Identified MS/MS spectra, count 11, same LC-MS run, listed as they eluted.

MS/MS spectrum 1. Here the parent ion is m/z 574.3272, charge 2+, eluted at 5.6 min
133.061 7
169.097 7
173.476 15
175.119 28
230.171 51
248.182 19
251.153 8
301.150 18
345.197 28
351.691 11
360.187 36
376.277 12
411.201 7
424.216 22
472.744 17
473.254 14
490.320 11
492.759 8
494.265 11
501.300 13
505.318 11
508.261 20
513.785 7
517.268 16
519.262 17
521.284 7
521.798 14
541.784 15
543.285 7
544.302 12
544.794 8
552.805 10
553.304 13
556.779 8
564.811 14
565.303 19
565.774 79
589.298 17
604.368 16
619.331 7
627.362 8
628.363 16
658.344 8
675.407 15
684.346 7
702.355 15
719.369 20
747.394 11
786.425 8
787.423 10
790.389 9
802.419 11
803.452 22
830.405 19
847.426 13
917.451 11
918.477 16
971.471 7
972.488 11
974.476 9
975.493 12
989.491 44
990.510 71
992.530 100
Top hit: [+229.1629]-DQANGGK[+229.1629], probability 90%
Fragment annotation:
230.171: intact tag
345.197: b1
376.277: y1
473.254: b2
490.320: y3
544.302: b3
604.368: y4
658.344: b4
675.407: y5
786.425: y6-NH3
803.452: y6

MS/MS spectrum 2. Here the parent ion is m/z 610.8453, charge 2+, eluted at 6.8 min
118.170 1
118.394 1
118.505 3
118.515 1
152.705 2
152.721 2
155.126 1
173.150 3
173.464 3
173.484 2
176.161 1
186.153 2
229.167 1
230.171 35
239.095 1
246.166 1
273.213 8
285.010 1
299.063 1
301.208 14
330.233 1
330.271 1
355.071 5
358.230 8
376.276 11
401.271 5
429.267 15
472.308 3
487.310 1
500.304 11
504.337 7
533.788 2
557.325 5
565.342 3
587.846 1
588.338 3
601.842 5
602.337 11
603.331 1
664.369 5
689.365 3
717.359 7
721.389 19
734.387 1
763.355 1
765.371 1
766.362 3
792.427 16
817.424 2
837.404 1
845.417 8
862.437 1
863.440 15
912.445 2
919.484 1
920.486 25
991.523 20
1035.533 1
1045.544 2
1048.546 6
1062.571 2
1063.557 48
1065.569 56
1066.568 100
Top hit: [+229.1629]-AGAAGC[+57.0215]QK[+229.1629], probability 99%
Fragment annotation:
230.171: intact tag
273.213: a1
301.208: b1
330.233: a2
358.230: b2
376.276: y1
401.271: a3
429.267: b3
472.308: a4
487.310: y2-NH3
500.304: b4
504.337: y2
557.325: b5
601.842: precursor-H2O^2+
602.337: precursor-NH3^2+
664.369: y3
689.365: a6
717.359: b6
721.389: y4
792.427: y5
817.424: a7
845.417: b7
920.486: y7

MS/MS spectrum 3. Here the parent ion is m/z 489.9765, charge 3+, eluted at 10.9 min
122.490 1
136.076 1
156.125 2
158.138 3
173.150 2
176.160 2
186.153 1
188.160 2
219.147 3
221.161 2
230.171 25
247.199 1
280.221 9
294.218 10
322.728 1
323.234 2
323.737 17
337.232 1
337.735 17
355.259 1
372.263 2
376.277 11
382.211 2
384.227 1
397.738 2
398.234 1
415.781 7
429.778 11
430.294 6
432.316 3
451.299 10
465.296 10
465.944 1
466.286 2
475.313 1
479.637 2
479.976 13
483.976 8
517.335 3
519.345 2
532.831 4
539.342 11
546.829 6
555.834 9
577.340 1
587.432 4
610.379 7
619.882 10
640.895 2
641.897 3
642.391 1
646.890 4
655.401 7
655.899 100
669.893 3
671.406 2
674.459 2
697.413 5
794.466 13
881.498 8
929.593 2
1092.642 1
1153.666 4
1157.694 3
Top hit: [+229.1629]-K[+229.1629]SPSAYK[+229.1629], probability 99%
Fragment annotation:
136.076: imm Y
230.171: intact tag
294.218: b1^2+
337.735: b2^2+
376.277: y1
397.738: y5^2+
429.778: b4^2+
465.296: b5^2+
483.976: precursor-H2O^3+
539.342: y2
546.829: b6^2+
587.432: b1
610.379: y3
674.459: b2
697.413: y4
794.466: y5
881.498: y6
929.593: b5
1092.642: b6

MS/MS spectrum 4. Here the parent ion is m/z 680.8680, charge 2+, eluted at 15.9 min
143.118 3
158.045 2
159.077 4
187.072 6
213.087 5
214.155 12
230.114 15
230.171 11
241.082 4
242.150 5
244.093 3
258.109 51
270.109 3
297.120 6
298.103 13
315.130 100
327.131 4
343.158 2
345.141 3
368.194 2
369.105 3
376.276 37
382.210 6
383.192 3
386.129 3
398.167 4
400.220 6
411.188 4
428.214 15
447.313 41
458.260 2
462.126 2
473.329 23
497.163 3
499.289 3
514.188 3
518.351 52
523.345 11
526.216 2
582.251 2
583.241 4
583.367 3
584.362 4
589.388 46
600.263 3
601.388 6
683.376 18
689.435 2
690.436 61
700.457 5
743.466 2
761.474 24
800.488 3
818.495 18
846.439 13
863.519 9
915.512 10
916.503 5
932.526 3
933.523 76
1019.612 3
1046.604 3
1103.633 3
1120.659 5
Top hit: [+42.0106]-SGQSGAIAEAAK[+229.1629], probability 85%; else something unlisted, probability 15%
Fragment annotation:
159.077: a2
187.072: b2
230.171: intact tag
242.150: internal GAI
297.120: b3-H2O
298.103: b3-NH3
315.130: b3
376.276: y1
447.313: y2
518.351: y3
1046.604: y9

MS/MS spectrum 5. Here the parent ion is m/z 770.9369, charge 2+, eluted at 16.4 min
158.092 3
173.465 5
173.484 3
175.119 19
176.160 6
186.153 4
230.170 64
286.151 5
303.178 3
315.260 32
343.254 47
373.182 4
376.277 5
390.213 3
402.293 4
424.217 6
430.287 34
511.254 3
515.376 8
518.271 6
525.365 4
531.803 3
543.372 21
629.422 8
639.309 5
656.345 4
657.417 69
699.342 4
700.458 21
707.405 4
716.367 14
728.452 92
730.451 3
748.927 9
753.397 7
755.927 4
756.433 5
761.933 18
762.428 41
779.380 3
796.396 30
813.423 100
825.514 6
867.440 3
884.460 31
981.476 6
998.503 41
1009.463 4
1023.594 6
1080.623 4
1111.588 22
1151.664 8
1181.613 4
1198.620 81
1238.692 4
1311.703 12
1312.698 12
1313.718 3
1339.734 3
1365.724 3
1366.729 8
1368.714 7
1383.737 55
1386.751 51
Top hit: [+229.1629]-ISLNAPPTGASQR, probability 99%
Fragment annotation:
158.092: y1-NH3
175.119: y1
230.170: intact tag
286.151: y2-NH3
303.178: y2
315.260: a1
343.254: b1
373.182: y3-NH3
390.213: y3
402.293: a2
424.217: internal PPTGA
430.287: b2
511.254: internal PPTGAS
515.376: a3
518.271: y5
525.365: b3-H2O
543.372: b3
629.422: a4
657.417: b4
699.342: y7-NH3
700.458: a5
716.367: y7
728.452: b5
761.933: precursor-H2O^2+
762.428: precursor-NH3^2+
796.396: y8-NH3
813.423: y8
825.514: b6
867.440: y9-NH3
884.460: y9
981.476: y10-NH3
998.503: y10
1080.623: b9
1111.588: y11
1151.664: b10
1198.620: y12
1238.692: b11

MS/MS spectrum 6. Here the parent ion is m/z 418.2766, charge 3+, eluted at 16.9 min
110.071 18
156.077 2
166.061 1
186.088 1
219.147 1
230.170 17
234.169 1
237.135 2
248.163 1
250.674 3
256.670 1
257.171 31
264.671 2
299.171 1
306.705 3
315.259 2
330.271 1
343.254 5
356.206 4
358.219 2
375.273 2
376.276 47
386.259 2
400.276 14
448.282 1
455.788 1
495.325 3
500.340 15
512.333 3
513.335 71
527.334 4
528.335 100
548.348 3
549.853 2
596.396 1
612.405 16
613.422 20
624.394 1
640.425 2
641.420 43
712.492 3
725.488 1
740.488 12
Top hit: [+229.1629]-LGQIVHK[+229.1629], probability 99%
Fragment annotation:
110.071: imm H
186.088: internal GQ
230.170: intact tag
237.135: internal VH
257.171: y2^2+
299.171: internal GQI
306.705: y3^2+
315.259: a1
343.254: b1
376.276: y1
400.276: b2
455.788: y6^2+
495.325: y2-H2O
500.340: a3
513.335: y2
528.335: b3
612.405: y3
613.422: a4
624.394: b4-NH3
641.420: b4
712.492: a5
725.488: y4
740.488: b5

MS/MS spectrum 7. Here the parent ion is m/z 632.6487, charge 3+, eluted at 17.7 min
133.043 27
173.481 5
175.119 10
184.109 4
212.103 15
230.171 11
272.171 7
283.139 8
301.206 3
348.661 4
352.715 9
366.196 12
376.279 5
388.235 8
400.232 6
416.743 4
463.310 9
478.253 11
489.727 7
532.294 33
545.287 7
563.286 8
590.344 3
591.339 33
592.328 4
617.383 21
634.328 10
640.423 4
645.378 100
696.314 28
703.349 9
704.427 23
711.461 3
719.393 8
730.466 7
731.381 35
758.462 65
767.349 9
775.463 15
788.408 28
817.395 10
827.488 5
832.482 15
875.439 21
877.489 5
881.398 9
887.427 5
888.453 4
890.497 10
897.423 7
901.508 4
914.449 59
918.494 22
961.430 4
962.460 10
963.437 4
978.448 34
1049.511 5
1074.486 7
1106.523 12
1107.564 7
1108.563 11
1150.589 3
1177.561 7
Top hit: [+229.1629]-ASSGLLC[+57.0215]PNAPNM[+15.9949]YR, probability 99%
Fragment annotation:
133.043: imm C(cam)
175.119: y1
230.171: intact tag
283.139: internal PNA
301.206: b1
348.661: y5^2+
489.727: y8^2+
532.294: b4
617.383: a5
645.378: b5
696.314: y5
703.349: y6-CH4SO
730.466: a6
758.462: b6
767.349: y6
817.395: y7-CH4SO
881.398: y7
890.497: a7
914.449: y8-CH4SO
918.494: b7
961.430: y8-NH3
978.448: y8
1074.486: y9-CH4SO

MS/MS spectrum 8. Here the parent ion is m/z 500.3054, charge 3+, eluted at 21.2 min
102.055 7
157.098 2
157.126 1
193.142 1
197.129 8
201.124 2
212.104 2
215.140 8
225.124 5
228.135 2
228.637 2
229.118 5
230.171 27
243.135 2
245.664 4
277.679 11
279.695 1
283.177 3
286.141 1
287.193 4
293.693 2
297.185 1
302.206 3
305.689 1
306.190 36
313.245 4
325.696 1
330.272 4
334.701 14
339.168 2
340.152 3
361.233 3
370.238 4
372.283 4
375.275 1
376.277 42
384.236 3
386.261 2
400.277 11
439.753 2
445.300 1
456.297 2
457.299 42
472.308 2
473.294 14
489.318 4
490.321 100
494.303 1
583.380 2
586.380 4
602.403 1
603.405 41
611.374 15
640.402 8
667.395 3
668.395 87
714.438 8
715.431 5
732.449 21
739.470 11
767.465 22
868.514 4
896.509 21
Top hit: [+229.1629]-GLGPGGVELNK[+229.1629], probability 99%
Fragment annotation:
102.055: imm E
157.098: internal GV
201.124: internal VE-CO
212.104: internal GPG
215.140: internal EL-CO
225.124: internal EL-H2O
228.135: internal LN
229.118: internal VE
230.171: intact tag
243.135: internal EL
245.664: y2^2+
286.141: internal GVE
287.193: b1
293.693: y3-NH3^2+
302.206: y3^2+
372.283: a2
376.277: y1
400.277: b2
457.299: b3
472.308: y2-H2O
473.294: y2-NH3
490.321: y2
494.303: precursor-H2O^3+
583.380: a5
586.380: y3-NH3
603.405: y3
611.374: b5
640.402: a6
668.395: b6
714.438: y4-H2O
732.449: y4
739.470: a7
767.465: b7
868.514: a8
896.509: b8

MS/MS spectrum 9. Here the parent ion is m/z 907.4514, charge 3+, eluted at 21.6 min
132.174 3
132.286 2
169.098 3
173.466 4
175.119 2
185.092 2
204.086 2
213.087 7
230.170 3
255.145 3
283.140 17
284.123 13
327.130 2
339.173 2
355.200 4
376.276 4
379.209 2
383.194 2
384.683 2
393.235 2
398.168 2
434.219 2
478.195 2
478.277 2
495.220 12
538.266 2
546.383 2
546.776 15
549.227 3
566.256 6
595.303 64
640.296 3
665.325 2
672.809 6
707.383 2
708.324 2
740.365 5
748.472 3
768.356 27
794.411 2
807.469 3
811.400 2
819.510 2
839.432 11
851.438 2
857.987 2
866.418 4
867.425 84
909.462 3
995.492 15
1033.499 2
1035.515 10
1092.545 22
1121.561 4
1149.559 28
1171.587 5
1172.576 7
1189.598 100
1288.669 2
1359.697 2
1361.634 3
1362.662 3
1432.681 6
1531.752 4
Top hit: [+229.1629]-YSC[+57.0215]QVPANPDAVPPSGGSTQVFGR, probability 99%
Fragment annotation:
169.098: internal PA
175.119: y1
185.092: internal PS
213.087: internal PD
230.170: intact tag
283.140: internal PAN
284.123: internal PDA
327.130: internal NPD
379.209: y3
383.194: internal PDAV
393.235: b1
398.168: internal ANPD
478.277: y4
495.220: internal PANPD
538.266: y11-NH3^2+
546.776: y11^2+
566.256: internal PANPDA
595.303: y12^2+
640.296: b3
707.383: y6
740.365: a4
768.356: b4
794.411: y7
839.432: a5
851.438: y8
867.425: b5
995.492: y10
1035.515: b7
1092.545: y11
1121.561: a8
1149.559: b8
1171.587: y12-H2O
1172.576: y12-NH3
1189.598: y12
1288.669: y13
1359.697: y14
1361.634: b10
1432.681: b11
1531.752: b12

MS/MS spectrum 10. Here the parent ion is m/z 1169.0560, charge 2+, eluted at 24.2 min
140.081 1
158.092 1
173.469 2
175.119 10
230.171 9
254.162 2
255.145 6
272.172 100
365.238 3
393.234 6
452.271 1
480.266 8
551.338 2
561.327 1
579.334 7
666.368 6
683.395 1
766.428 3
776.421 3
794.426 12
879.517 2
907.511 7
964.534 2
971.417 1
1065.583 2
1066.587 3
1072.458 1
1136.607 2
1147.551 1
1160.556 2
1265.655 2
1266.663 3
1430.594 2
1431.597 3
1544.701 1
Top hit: [+229.1629]-YSVSQIGTAETGFYC[+57.0215]GDPR, probability 99%
Fragment annotation:
158.092: y1-NH3
175.119: y1
230.171: intact tag
254.162: y2-H2O
255.145: y2-NH3
272.172: y2
365.238: a1
393.234: b1
452.271: a2
480.266: b2
551.338: a3
561.327: b3-H2O
579.334: b3
666.368: b4
766.428: a5
776.421: b5-H2O
794.426: b5
879.517: a6
907.511: b6
964.534: b7
971.417: y8
1065.583: b8
1066.587: b8 isotope
1072.458: y9
1136.607: b9
1160.556: precursor-NH3^2+
1265.655: b10
1266.663: b10 isotope
1430.594: y13

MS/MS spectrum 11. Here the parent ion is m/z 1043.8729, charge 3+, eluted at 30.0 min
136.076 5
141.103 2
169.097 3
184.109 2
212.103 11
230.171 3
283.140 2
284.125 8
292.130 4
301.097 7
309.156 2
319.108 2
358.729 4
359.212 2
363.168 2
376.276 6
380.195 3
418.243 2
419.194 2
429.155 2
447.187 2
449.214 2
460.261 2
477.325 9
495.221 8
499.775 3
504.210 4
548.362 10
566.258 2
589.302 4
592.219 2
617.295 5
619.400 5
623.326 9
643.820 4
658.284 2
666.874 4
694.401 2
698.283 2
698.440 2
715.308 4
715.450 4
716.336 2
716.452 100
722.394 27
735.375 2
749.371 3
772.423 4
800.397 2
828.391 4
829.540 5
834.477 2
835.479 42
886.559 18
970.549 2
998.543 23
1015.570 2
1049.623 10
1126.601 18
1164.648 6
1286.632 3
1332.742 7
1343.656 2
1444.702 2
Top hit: [+229.1629]-ETYVLYQC[+57.0215]GTAAPNPADYGLPAATK[+229.1629], probability 99%
Fragment annotation:
136.076: imm Y
141.103: internal AP-CO
169.097: internal AP
184.109: internal PN-CO
212.103: internal PN
230.171: intact tag
283.140: internal APN
284.125: internal PAD
292.130: internal YQ
301.097: internal C[+57.0215]GT-H2O
309.156: internal PNP
319.108: internal C[+57.0215]GT
358.729: y5^2+
359.212: b1
376.276: y1
380.195: internal APNP
447.187: internal PADY
460.261: b2
477.325: y2
495.221: internal PNPAD
504.210: internal PADYG
548.362: y3
617.295: internal PADYGL
619.400: y4
623.326: b3
658.284: internal PNPADY
666.874: y11^2+
694.401: a4
698.440: y5-H2O
716.452: y5
722.394: b4
772.423: y13^2+
829.540: y6
835.479: b5
886.559: y7
970.549: a6
998.543: b6
1049.623: y8
1126.601: b7
1164.648: y9
1286.632: b8
1332.742: y11
1343.656: b9
1444.702: b10

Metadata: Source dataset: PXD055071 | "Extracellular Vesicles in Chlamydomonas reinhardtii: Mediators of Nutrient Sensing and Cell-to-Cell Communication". Sample origin: Chlamydomonas reinhardtii. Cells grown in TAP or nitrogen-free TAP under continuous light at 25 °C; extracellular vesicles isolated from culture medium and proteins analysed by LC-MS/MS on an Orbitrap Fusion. Recorded for this sample: material: extracellular vesicles from culture medium. Digestion was done with trypsin. Instrument and fragmentation method: Orbitrap Fusion, HCD.